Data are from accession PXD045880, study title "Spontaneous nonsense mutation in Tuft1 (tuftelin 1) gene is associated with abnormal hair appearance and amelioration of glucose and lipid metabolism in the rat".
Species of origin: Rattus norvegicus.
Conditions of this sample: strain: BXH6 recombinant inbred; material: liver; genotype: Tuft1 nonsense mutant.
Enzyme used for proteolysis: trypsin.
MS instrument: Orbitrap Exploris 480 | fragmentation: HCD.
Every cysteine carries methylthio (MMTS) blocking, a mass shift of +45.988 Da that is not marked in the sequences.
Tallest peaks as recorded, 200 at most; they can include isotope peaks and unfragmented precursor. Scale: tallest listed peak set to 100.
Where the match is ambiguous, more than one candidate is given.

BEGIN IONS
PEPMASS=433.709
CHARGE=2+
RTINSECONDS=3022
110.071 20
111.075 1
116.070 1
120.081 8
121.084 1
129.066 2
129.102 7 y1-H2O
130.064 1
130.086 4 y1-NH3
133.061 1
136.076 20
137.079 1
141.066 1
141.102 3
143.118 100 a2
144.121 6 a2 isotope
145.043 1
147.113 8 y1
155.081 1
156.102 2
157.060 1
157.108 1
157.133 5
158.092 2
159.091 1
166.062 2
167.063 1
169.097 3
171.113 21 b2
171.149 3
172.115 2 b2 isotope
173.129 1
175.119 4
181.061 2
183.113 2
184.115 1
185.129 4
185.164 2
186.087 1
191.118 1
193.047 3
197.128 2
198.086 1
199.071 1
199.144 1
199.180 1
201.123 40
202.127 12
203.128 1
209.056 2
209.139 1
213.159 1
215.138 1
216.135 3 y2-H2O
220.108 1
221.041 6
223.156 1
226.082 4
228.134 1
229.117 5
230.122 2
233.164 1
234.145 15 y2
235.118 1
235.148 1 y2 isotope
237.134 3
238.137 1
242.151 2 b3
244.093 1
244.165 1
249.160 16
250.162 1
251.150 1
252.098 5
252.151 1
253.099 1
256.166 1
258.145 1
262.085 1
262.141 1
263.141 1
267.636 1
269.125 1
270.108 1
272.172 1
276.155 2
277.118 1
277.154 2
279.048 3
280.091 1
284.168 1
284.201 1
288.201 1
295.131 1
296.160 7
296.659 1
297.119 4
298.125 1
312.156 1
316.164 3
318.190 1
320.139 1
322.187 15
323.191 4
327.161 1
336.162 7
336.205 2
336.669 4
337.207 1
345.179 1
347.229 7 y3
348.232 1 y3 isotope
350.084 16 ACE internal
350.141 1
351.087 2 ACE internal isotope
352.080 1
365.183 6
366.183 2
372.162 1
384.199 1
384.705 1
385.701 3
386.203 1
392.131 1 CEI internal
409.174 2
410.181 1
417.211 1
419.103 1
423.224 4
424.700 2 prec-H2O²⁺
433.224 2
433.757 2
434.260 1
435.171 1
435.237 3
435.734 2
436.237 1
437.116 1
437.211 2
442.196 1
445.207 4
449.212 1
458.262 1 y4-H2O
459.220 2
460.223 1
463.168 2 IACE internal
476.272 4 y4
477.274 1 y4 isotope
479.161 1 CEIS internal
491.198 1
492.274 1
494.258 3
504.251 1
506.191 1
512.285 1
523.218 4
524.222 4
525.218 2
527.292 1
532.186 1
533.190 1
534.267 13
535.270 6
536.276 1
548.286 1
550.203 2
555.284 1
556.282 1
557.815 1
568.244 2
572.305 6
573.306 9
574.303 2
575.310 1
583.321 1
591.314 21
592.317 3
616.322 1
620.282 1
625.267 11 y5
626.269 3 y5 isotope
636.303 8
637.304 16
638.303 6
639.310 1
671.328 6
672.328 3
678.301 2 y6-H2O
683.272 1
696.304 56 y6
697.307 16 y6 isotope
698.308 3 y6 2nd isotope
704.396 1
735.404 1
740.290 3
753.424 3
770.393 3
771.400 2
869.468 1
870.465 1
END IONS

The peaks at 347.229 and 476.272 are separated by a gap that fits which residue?
Measured gap 129.043 versus residue mass 129.043: a match to glutamate (E).

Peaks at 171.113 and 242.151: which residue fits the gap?
The spacing comes out at 71.038. That corresponds to alanine (A), residue mass 71.037.

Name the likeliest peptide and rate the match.
GIACEISK
Conf.: very high, 99%
Also possible: none in contention
Probable co-eluting peptide: ENAIVVHPDFR (3+, m/z 432.89): 175.119 is y1 | 244.093 is b2 | 322.187 is y2 | 437.211 is y3 | 534.267 is y4 | 671.328 is y5 | 770.393 is y6 | 869.468 is y7